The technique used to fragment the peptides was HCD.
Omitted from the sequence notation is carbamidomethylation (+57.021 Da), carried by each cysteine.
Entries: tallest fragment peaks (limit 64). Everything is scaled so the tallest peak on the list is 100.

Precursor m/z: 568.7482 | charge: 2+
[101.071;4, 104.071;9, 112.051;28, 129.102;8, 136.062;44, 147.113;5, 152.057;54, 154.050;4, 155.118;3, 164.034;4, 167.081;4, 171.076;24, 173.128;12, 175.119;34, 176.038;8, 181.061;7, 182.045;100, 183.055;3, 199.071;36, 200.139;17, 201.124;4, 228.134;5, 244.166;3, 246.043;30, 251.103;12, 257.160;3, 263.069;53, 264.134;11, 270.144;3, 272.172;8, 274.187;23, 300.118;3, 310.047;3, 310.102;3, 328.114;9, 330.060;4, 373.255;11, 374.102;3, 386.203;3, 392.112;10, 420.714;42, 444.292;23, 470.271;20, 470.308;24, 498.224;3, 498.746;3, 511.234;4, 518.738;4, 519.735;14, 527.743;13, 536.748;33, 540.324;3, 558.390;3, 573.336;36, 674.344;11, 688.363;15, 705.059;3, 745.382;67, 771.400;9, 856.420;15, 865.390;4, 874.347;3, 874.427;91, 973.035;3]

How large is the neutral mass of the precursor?
(m/z − 1.00728) × 2 = 1135.482 Da.

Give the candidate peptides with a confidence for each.
DM[+15.9949]EGDEAVVR
Confidence: confident

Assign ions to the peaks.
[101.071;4 [?], 104.071;9 [?], 112.051;28 [?], 129.102;8 [?], 136.062;44 [?], 147.113;5 [?], 152.057;54 [?], 154.050;4 [?], 155.118;3 [?], 164.034;4 [?], 167.081;4 [?], 171.076;24 [?], 173.128;12 [?], 175.119;34 [y1], 176.038;8 [?], 181.061;7 [?], 182.045;100 [?], 183.055;3 [?], 199.071;36 [b2-CH4SO], 200.139;17 [?], 201.124;4 [?], 228.134;5 [?], 244.166;3 [?], 246.043;30 [?], 251.103;12 [?], 257.160;3 [y2-NH3], 263.069;53 [b2], 264.134;11 [?], 270.144;3 [?], 272.172;8 [?], 274.187;23 [y2], 300.118;3 [?], 310.047;3 [?], 310.102;3 [?], 328.114;9 [b3-CH4SO], 330.060;4 [?], 373.255;11 [y3], 374.102;3 [b3-H2O], 386.203;3 [?], 392.112;10 [b3], 420.714;42 [?], 444.292;23 [y4], 470.271;20 [?], 470.308;24 [?], 498.224;3 [?], 498.746;3 [?], 511.234;4 [y9²⁺], 518.738;4 [?], 519.735;14 [?], 527.743;13 [?], 536.748;33 [precursor-CH4SO²⁺], 540.324;3 [?], 558.390;3 [?], 573.336;36 [y5], 674.344;11 [?], 688.363;15 [y6], 705.059;3 [?], 745.382;67 [y7], 771.400;9 [?], 856.420;15 [y8-H2O], 865.390;4 [?], 874.347;3 [?], 874.427;91 [y8], 973.035;3 [?]]

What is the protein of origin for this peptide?
U5 small nuclear ribonucleoprotein 200 kDa helicase (SNRNP200, O75643), residues 228 to 237.